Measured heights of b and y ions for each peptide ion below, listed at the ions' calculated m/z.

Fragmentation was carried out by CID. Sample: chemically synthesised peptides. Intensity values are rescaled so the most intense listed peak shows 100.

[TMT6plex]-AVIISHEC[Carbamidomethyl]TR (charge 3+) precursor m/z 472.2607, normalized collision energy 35
175.119:14.6 y(1)
276.167:8.3 y(2)
301.207:2.1 b(1)
351.653:75.0 y(5) 2+
395.169:64.6 y(6) 2+
400.276:18.8 b(2)
425.771:22.9 b(6) 2+
436.197:41.7 y(3)
451.711:31.2 y(7) 2+
490.292:29.2 b(7) 2+
508.253:4.2 y(8) 2+
513.360:100.0 b(3)
565.240:87.5 y(4)
570.308:29.2 b(8) 2+
620.831:12.5 b(9) 2+
626.444:52.1 b(4)
702.299:29.2 y(5)
713.476:45.8 b(5)
789.331:33.3 y(6)
902.415:2.1 y(7)

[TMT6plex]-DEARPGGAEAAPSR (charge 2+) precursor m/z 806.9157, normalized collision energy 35
345.197:12.0 b(1)
359.204:6.0 y(3)
430.241:4.0 y(4)
456.730:2.0 y(10) 2+
474.240:6.0 b(2)
501.278:29.0 y(5)
545.277:3.0 b(3)
556.780:1.0 b(9) 2+
570.299:37.0 y(12) 2+
592.299:4.0 b(10) 2+
627.817:7.0 b(11) 2+
630.321:1.0 y(6)
634.821:100.0 y(13) 2+
701.378:12.0 b(4)
719.860:6.0 b(13) 2+
758.379:4.0 y(8)
855.452:2.0 b(6)
912.453:32.0 y(10)
983.511:4.0 b(8)
1068.554:1.0 y(11)
1112.553:17.0 b(9)
1139.592:5.0 y(12)
1183.590:3.0 b(10)
1254.628:9.0 b(11)
1268.634:3.0 y(13)
1438.712:5.0 b(13)

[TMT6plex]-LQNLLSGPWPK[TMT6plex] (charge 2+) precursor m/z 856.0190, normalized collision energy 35
343.254:12.0 b(1)
376.276:23.0 y(1)
471.313:11.0 b(2)
473.328:95.0 y(2)
585.356:21.0 b(3)
659.408:5.0 y(3)
698.440:40.0 b(4)
756.461:29.0 y(4)
811.524:56.0 b(5)
813.482:100.0 y(5)
898.556:42.0 b(6)
900.514:43.0 y(6)
955.577:54.0 b(7)
1013.598:23.0 y(7)
1052.630:2.0 b(8)
1126.682:9.0 y(8)
1238.709:52.0 b(9)
1240.725:9.0 y(9)
1335.762:8.0 b(10)
1368.784:11.0 y(10)

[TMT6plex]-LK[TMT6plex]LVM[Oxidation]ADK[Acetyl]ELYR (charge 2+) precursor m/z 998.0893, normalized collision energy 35
338.182:1.0 y(2)
343.254:2.0 b(1)
451.266:11.0 y(3)
580.309:2.0 y(4)
591.795:3.0 y(9) 2+
623.386:3.0 b(7) 2+
700.512:14.0 b(2)
708.438:1.0 b(8) 2+
750.414:100.0 y(5)
772.960:5.0 b(9) 2+
813.596:11.0 b(3)
826.966:5.0 y(11) 2+
829.502:7.0 b(10) 2+
865.441:8.0 y(6)
911.033:4.0 b(11) 2+
912.665:17.0 b(4)
936.479:19.0 y(7)
1059.700:3.0 b(5)
1083.514:5.0 y(8)
1130.737:3.0 b(6)
1182.582:26.0 y(9)
1245.764:46.0 b(7)
1295.666:5.0 y(10)
1415.870:1.0 b(8)
1544.912:4.0 b(9)
1652.924:2.0 y(11)
1657.996:1.0 b(10)
1821.060:5.0 b(11)

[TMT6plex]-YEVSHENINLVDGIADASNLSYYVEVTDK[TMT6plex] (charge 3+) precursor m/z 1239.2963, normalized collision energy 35
376.276:30.0 y(1)
393.234:2.9 b(1)
423.221:5.7 b(5) 2+
487.743:8.6 b(6) 2+
491.303:10.0 y(2)
522.276:18.6 b(2)
541.800:1.4 y(7) 2+
544.764:22.9 b(7) 2+
592.350:35.7 y(3)
601.306:32.9 b(8) 2+
621.345:18.6 b(3)
623.332:2.9 y(8) 2+
658.328:58.6 b(9) 2+
691.419:30.0 y(4)
708.377:20.0 b(4)
714.870:88.6 b(10) 2+
723.390:2.9 y(10) 2+
764.404:48.6 b(11) 2+
780.411:5.7 y(11) 2+
820.461:60.0 y(5)
821.917:60.0 b(12) 2+
823.927:14.3 y(12) 2+
845.435:17.1 b(5)
850.428:81.4 b(13) 2+
859.446:2.9 y(13) 2+
906.970:48.6 b(14) 2+
916.959:11.4 y(14) 2+
919.530:51.4 y(6)
942.489:38.6 b(15) 2+
952.478:7.1 y(15) 2+
974.478:37.1 b(6)
1000.002:88.6 b(16) 2+
1009.020:10.0 y(16) 2+
1035.521:47.1 b(17) 2+
1037.531:22.9 y(17) 2+
1082.593:82.9 y(7)
1088.521:27.1 b(7)
1095.044:12.9 y(18) 2+
1136.058:28.6 b(19) 2+
1144.578:10.0 y(19) 2+
1192.600:85.7 b(20) 2+
1201.120:15.7 y(20) 2+
1201.605:42.8 b(8)
1245.656:21.4 y(8)
1258.142:8.6 y(21) 2+
1314.684:14.3 y(22) 2+
1315.648:28.6 b(9)
1317.648:25.7 b(22) 2+
1332.688:100.0 y(9)
1371.705:8.6 y(23) 2+
1399.180:21.4 b(23) 2+
1428.732:28.6 b(10)
1436.227:7.1 y(24) 2+
1445.773:24.3 y(10)
1448.714:38.6 b(24) 2+
1504.756:12.9 y(25) 2+
1513.235:11.4 b(25) 2+
1527.800:24.3 b(11)
1548.272:4.3 y(26) 2+
1559.815:25.7 y(11)
1562.769:32.9 b(26) 2+
1597.806:7.1 y(27) 2+
1613.293:5.7 b(27) 2+
1642.827:52.9 b(12)
1646.848:37.1 y(12)
1662.328:14.3 y(28) 2+
1670.807:15.7 b(28) 2+
1699.849:7.1 b(13)
1717.885:32.9 y(13)
1812.933:12.9 b(14)
1832.911:15.7 y(14)
1883.970:4.3 b(15)
1903.949:24.3 y(15)
1998.997:4.3 b(16)

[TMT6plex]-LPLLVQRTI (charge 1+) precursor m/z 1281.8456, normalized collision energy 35
389.251:2.0 y(3)
440.307:8.0 b(2)
517.309:7.0 y(4)
553.391:45.0 b(3)
616.378:6.0 y(5)
666.475:97.0 b(4)
729.462:8.0 y(6)
765.544:91.0 b(5)
842.546:2.0 y(7)
893.602:53.0 b(6)
939.599:38.0 y(8)
1049.703:79.0 b(7)
1150.751:100.0 b(8)

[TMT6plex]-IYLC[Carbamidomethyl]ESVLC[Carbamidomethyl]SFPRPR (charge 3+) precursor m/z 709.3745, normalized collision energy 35
263.166:14.0 y(4) 2+
272.172:22.0 y(2)
336.701:10.0 y(5) 2+
343.254:25.0 b(1)
380.217:7.0 y(6) 2+
428.273:4.0 y(3)
460.232:9.0 y(7) 2+
506.318:34.0 b(2)
516.774:23.0 y(8) 2+
525.326:41.0 y(4)
566.308:12.0 y(9) 2+
609.824:95.0 y(10) 2+
619.402:62.0 b(3)
672.394:22.0 y(5)
674.346:25.0 y(11) 2+
754.361:15.0 y(12) 2+
759.426:26.0 y(6)
779.432:37.0 b(4)
810.903:23.0 y(13) 2+
892.435:100.0 y(14) 2+
908.475:45.0 b(5)
919.457:27.0 y(7)
927.976:48.0 b(13) 2+
976.502:27.0 b(14) 2+
995.507:33.0 b(6)
1032.541:12.0 y(8)
1094.575:28.0 b(7)
1131.609:6.0 y(9)
1207.659:11.0 b(8)
1218.641:2.0 y(10)
1367.690:1.0 b(9)

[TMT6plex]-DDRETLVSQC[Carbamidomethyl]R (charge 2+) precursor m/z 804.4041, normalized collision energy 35
345.197:10.0 b(1)
460.224:14.0 b(2)
550.240:4.0 y(4)
574.796:25.0 y(9) 2+
616.325:4.0 b(3)
632.309:100.0 y(10) 2+
637.333:2.0 b(9) 2+
649.309:3.0 y(5)
717.348:10.0 b(10) 2+
745.368:5.0 b(4)
762.393:4.0 y(6)
846.415:2.0 b(5)
863.440:7.0 y(7)
959.500:1.0 b(6)
992.483:6.0 y(8)
1058.568:3.0 b(7)
1148.584:7.0 y(9)
1263.611:6.0 y(10)
1273.659:1.0 b(9)
1433.689:3.0 b(10)

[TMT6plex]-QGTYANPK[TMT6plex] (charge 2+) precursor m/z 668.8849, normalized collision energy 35
358.229:22.0 b(1)
376.276:25.0 y(1)
411.240:1.0 y(5) 2+
415.250:11.0 b(2)
473.328:100.0 y(2)
490.274:7.0 y(7) 2+
516.298:20.0 b(3)
587.371:26.0 y(3)
658.409:21.0 y(4)
679.361:20.0 b(4)
750.398:32.0 b(5)
821.472:26.0 y(5)
864.441:80.0 b(6)
922.520:9.0 y(6)
961.494:6.0 b(7)
979.541:43.0 y(7)